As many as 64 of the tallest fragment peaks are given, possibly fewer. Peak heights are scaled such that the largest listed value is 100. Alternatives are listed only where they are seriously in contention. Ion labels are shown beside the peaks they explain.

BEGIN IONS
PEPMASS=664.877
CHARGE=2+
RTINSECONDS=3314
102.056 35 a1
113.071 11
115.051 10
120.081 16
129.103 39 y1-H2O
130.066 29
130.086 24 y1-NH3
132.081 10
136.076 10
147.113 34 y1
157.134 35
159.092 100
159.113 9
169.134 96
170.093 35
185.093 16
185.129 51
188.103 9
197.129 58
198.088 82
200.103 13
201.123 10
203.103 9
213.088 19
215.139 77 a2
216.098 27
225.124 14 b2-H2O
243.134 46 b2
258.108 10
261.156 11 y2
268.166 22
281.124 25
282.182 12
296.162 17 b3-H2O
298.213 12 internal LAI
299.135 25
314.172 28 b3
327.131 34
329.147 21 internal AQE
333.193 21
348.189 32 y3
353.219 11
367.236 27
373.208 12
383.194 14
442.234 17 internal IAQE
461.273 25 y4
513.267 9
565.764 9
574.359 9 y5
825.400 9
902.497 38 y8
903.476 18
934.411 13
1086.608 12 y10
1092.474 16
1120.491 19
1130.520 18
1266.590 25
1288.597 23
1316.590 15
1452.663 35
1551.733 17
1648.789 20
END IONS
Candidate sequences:
1. ELAIAQEIISNK (confidence 99%)
PTMs: none
Matched intensity: 31%
Bond coverage: 8 of 11
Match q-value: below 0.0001
Source protein: Beta sliding clamp (dnaN, A0A0B7GV75)
Measured neutral mass: 1327.739 Da
Likely also present: GGTEPVADFTDRNNWWK [z=3] - b2 = 115.051 | b3 = 216.098 | y2 = 333.193 | y11 = 1452.663 | y12 = 1551.733 | y13 = 1648.789

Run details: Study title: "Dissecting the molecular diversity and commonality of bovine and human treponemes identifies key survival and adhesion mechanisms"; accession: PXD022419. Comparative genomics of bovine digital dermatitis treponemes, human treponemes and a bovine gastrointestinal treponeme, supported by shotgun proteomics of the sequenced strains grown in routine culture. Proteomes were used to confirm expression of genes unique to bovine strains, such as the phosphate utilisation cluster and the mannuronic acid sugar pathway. The sample: material: cell pellet. Peptides were generated by digestion with trypsin. Instrument used: Q Exactive.